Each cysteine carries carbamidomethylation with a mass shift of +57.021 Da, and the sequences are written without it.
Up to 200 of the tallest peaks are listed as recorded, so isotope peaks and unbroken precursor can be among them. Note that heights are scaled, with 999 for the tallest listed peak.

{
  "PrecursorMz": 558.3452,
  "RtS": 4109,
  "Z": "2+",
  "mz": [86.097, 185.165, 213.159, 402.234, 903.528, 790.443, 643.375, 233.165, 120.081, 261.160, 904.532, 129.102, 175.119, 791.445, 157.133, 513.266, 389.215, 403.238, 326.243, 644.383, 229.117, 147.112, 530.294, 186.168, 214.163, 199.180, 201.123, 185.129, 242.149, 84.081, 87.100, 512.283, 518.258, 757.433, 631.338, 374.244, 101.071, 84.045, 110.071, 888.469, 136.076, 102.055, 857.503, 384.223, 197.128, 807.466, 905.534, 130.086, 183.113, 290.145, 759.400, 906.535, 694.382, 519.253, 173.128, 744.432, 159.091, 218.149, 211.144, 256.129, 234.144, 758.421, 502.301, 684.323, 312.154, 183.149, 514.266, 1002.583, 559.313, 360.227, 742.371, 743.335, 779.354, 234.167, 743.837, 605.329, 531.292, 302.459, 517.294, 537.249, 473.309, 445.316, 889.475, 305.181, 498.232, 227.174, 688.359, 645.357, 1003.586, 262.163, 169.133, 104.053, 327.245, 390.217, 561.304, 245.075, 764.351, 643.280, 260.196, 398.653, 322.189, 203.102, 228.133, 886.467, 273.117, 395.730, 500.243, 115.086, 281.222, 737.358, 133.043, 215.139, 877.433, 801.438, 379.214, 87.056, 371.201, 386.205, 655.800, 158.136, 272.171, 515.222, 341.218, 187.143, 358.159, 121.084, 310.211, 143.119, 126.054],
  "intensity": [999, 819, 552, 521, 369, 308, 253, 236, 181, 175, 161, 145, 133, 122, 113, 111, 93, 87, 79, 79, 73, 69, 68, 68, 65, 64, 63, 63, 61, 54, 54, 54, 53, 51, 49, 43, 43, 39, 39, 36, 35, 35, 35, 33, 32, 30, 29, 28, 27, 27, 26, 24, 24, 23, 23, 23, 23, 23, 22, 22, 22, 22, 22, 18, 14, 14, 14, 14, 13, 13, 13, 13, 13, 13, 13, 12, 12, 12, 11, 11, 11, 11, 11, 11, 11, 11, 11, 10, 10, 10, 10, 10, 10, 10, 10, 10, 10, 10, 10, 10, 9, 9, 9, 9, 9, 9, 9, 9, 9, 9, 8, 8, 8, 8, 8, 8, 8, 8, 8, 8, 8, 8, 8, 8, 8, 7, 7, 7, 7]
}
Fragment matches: 86.097 (immonium L/I); 185.165 (a2); 213.159 (b2); 402.234 (y4); 903.528 (y8); 790.443 (y7); 643.375 (y6); 120.081 (immonium F); 904.532 (y8 iso1); 129.102 (y1-18); 791.445 (y7 iso1); 513.266 (y5-17); 389.215 (int. FIQ); 403.238 (y4 iso1); 326.243 (b3); 644.383 (y6 iso1); 147.112 (y1); 530.294 (y5); 186.168 (a2 iso1); 214.163 (b2 iso1); 201.123 (y2-17); 242.149 (int. IQ); 84.081 (immonium K-17); 87.100 (immonium L/I iso1); 512.283 (y5-18); 101.071 (immonium Q); 84.045 (immonium Q-17); 384.223 (y4-18); 905.534 (y8 iso2); 130.086 (y1-17); 906.535 (y8 iso3); 218.149 (y2); 256.129 (int. PSA); 502.301 (int. LFIQ); 514.266 (y5-17 iso1); 360.227 (int. VLF); 531.292 (y5 iso1); 473.309 (b4); 445.316 (a4); 305.181 (y3); 327.245 (b3 iso1); 390.217 (int. FIQ iso1); 322.189 (y6^2+); 395.730 (y7^2+); 121.084 (immonium F iso1)
First choice: LVLFIQPSAK (very strong)
Modified residues: none | Intensity explained: 73% | Bonds covered: 8 of 9 | Species: Nasonia vitripennis | Order not shown by the fragments: L1-V2
Apparently also in the isolation window: LFLVQLQEK/2 at m/z 559.33, with 261.160 (b2); 374.244 (b3); 517.294 (y4); 645.357 (y5); 857.503 (y7)

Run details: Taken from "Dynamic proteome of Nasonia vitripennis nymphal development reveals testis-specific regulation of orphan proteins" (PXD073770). The sample originates from Nasonia vitripennis. The peptides come from proteins digested with trypsin. Acquisition was done on Q Exactive HF.